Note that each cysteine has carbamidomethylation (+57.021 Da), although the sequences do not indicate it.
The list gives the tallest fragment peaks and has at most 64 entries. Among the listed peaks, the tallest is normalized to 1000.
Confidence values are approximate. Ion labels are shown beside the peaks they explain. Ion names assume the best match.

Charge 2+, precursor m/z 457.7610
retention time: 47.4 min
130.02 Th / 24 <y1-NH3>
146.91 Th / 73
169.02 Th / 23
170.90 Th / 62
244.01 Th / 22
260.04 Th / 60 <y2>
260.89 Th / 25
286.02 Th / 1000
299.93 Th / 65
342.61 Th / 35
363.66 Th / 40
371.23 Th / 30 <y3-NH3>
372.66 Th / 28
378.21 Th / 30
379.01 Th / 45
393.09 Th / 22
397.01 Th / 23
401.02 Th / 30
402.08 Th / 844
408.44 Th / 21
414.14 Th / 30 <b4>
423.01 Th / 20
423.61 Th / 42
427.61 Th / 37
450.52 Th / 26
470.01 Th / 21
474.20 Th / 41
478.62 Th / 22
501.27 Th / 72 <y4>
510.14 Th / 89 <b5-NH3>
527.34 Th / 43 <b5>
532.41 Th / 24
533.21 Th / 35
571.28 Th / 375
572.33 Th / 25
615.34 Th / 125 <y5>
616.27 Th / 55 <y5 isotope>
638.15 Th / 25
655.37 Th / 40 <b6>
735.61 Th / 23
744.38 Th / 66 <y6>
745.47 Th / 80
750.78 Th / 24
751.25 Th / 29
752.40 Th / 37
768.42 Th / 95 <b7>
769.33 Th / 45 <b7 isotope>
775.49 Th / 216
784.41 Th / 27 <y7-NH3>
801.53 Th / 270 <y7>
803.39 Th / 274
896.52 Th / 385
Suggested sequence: IGENIQIK (0.99)
Modified residues: none | Elemental formula: C40H71N11O13 | Theoretical neutral mass: 913.5233 Da | Intensity explained: 21% | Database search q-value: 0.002 | Species: Desulfobacula toluolica | Observed mass: 913.507 Da

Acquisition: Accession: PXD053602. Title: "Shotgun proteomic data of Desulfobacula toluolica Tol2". The biological material was derived from Desulfobacula toluolica Tol2. The study compares proteomes of the sulfate-reducing bacterium Desulfobacula toluolica Tol2 grown on different organic substrates, as part of a comparative proteogenomic analysis of six Desulfobacteraceae members. Soluble proteins were analysed by gel-free shotgun proteomics for each substrate condition. The sample: strain: Tol2; material: cells. Digestion protease: trypsin. Source instrument: Bruker Daltonics amaZon series. Fragments were measured at unit resolution, so match them within 0.5 m/z.